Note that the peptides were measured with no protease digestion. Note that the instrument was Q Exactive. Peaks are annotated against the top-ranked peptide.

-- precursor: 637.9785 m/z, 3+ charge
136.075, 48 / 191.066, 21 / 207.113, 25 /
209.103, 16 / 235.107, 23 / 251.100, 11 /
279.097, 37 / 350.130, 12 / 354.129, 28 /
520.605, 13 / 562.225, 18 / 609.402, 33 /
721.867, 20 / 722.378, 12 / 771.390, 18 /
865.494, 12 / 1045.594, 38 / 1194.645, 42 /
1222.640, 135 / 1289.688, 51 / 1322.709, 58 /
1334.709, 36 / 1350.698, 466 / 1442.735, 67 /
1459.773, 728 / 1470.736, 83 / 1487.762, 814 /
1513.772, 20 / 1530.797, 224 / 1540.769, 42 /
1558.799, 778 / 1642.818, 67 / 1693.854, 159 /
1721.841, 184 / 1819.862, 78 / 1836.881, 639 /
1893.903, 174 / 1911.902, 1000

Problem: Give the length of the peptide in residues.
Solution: Peptide length = 17 residues.

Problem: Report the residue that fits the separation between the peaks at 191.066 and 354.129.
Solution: Between the peaks lies a gap of 163.063, matching tyrosine (Y), for which the residue mass is 163.063.

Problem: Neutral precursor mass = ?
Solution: By the relation M = (m/z − 1.00728) × 3, M is 1910.914 Da.

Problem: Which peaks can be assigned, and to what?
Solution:
b_13 1487.762
b_14 1558.799
b_16 1836.881
b_12 1350.698
a_14 1530.797
b_15 1721.841
a_15 1693.854
b_11 1222.640
b_13-NH3 1470.736
b_16-NH3 1819.862
y_14 1642.818
a_12 1322.709
imm. Y 136.075
a_11 1194.645
b_14-H2O 1540.769
int YD 279.097
y_3 354.129
int AY-CO 207.113
int AY 235.107
y_2 191.066
y_5 562.225
b_14-NH3^2 771.390
int HA 209.103
b_8 865.494
int YD-CO 251.100

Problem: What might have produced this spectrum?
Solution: GPDGRLLRGYHQHAYDG
Conf.: 99%

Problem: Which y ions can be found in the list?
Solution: y2, y3, y5 and y14.